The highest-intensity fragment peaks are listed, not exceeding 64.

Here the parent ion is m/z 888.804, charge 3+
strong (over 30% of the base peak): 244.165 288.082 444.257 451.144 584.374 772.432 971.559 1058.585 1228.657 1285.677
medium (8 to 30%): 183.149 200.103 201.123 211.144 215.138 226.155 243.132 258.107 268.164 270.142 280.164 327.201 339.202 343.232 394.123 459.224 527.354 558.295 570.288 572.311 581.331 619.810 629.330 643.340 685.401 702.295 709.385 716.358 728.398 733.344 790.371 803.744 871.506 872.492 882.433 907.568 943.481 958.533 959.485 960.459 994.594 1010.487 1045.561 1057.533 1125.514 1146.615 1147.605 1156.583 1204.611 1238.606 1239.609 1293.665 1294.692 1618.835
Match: SLSATGAYPIGALEQFSPTIM[+15.9949]VAVPK (confidence 0.60); or something else (confidence 0.40)
Precursor neutral mass: 2663.390 Da
Fragment annotation: b2 = 201.123 | y2-H2O = 226.155 | y2 = 244.165 | int PIG = 268.164 | b3-H2O = 270.142 | int PIGA = 339.202 | y3 = 343.232 | int PTIM[+15.9949] = 459.224 | int PTIM[+15.9949]V = 558.295 | b7-H2O = 570.288 | int PIGALE = 581.331 | int PTIM[+15.9949]VA = 629.330 | y6-NH3 = 643.340 | b8-H2O = 733.344 | b10-H2O = 943.481 | y9 = 971.559 | y10-CH4SO = 994.594 | y10 = 1058.585

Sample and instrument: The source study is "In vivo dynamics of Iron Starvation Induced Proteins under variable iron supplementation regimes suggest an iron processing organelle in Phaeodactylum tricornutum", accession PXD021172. Species of origin: Phaeodactylum tricornutum. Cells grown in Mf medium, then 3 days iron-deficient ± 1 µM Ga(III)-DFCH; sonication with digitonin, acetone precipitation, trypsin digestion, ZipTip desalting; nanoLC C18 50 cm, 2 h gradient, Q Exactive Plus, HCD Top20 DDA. Sample conditions: material: cells. Peptides were produced with trypsin as the protease. MS used: Q Exactive Plus.